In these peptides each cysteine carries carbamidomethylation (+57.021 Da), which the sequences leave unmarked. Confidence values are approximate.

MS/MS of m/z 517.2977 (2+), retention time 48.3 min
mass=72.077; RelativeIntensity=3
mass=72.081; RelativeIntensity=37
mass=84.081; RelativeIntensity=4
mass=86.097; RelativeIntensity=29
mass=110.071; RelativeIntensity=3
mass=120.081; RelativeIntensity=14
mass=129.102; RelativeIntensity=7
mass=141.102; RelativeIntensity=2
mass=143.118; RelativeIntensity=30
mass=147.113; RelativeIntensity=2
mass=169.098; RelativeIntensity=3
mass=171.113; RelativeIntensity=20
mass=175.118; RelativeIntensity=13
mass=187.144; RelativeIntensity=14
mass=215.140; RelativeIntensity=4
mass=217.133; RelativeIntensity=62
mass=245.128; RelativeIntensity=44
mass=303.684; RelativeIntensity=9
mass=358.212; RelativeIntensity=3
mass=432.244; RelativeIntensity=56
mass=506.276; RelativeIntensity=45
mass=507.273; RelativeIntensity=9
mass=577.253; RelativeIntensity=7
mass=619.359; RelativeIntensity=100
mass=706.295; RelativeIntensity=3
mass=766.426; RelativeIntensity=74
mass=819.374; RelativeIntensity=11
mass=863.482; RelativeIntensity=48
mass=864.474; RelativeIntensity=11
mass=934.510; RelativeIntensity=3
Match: VAPFLSMLR
Reliability: confident
Lower-ranked matches: nothing close
Mods: none; Calculated mass: 1032.5790 Da; Mass error: +1.8 ppm; Cleavages seen: 6 of 8; Precursor neutral mass: 1032.581 Da; Residues whose order the peaks leave open: S6-L8
Labelled peaks:
72.081: imm V
86.097: imm L/I
120.081: imm F
141.102: internal AP-CO
143.118: a2
169.098: internal AP
171.113: b2
175.118: y1
245.128: y4-NH3²⁺
358.212: internal PFL
432.244: y7²⁺
506.276: y4
619.359: y5
766.426: y6
863.482: y7
934.510: y8

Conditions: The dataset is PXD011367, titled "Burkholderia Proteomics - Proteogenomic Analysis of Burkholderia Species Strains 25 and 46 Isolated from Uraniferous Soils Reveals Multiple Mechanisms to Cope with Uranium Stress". Source organism: Burkholderia sp. H5.7(2011). The sample: strain: SRS-46; genome: SAMN08567954; material: cells; treatment: untreated (no uranium); dose: 0 µM uranium; time: 1 day; medium: 4 M medium with 0.04% yeast extract. Peptides were generated by digestion with trypsin. The mass spectrometer used for acquisition was Q Exactive.